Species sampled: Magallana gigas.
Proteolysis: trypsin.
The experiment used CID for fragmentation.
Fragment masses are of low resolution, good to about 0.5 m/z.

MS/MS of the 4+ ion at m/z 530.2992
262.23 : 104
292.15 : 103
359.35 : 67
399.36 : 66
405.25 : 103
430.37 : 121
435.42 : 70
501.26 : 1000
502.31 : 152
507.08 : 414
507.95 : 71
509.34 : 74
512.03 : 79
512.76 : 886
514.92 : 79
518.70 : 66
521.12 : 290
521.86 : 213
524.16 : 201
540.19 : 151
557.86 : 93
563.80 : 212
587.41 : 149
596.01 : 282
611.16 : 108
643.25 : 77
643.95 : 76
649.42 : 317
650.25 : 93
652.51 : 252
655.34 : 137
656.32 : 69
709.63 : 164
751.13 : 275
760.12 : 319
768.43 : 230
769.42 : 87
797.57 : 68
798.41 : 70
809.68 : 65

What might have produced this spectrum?
LREHIIGQDGAINTVAAAIR (confidence 99%)

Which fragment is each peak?
359.35  y3
399.36  b3
430.37  y4
501.26  y5
502.31  y5 isotope
507.08  b14^3
540.19  b15^3
563.80  b16^3
596.01  b11^2
611.16  b18^3 or y18-18^3
649.42  b5
650.25  b5 isotope
652.51  b12^2
709.63  b13^2
751.13  b14-18^2
760.12  b14^2
797.57  y8-18
798.41  y8-17
809.68  b15^2

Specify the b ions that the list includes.
b3, b5, b11, b12, b13, b14, b15 and b16.

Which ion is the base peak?
The peak at m/z 501.26 is the ion y5, which here means the last 5 residues (AAAIR), charge 1+.